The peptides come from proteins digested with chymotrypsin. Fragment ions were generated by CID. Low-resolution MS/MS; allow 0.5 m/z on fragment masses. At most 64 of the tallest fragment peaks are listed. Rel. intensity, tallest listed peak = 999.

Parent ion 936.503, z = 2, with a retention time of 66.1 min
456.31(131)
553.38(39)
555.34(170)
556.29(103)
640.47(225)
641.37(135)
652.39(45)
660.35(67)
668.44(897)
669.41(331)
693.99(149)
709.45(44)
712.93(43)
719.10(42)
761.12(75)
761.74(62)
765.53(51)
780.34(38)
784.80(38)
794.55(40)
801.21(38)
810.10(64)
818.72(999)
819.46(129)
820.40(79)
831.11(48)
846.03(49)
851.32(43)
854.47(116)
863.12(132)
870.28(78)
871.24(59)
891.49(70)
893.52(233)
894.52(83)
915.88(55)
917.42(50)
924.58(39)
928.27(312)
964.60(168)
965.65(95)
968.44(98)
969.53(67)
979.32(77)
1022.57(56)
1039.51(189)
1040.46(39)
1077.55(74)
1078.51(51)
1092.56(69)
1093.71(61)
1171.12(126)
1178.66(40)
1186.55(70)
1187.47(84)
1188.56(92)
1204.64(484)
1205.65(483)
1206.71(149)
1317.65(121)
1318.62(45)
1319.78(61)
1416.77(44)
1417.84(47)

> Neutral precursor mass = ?
It comes to 1870.991 Da, via (m/z − 1.00728) × 2.

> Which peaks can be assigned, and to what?
- 553.38: y5
- 780.34: y7 +LN
- 851.32: y8 +A
- 1204.64: y12
- 1317.65: y13 +L
- 1416.77: y14 +V
- 456.31: b4
- 555.34: b5 +V
- 668.44: b6 +L
- 765.53: b7 +P
- 893.52: b8 +K
- 964.60: b9 +A
- 1092.56: b11 +GA
- 1319.78: b13 +LN
- 818.72: b16 2+ +SND
- 1186.55: y12-H2O
- 640.47: a6
- 669.41: b6 M+1
- 894.52: b8 M+1
- 965.65: b9 M+1
- 1318.62: y13 M+1
- 1417.84: y14 M+1

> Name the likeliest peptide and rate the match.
{"RAVEVLPKAGALNSNDAF": 0.99}

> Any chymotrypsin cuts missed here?
After L12; 1 in total.

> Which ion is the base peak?
The annotation at m/z 818.72 is b16 2+, which stands for the first 16 residues (RAVEVLPKAGALNSND), charge 2+.

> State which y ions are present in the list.
y5, y7, y8, y12, y13 and y14.

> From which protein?
Gelsolin (GSN, P06396), residues 577 to 594.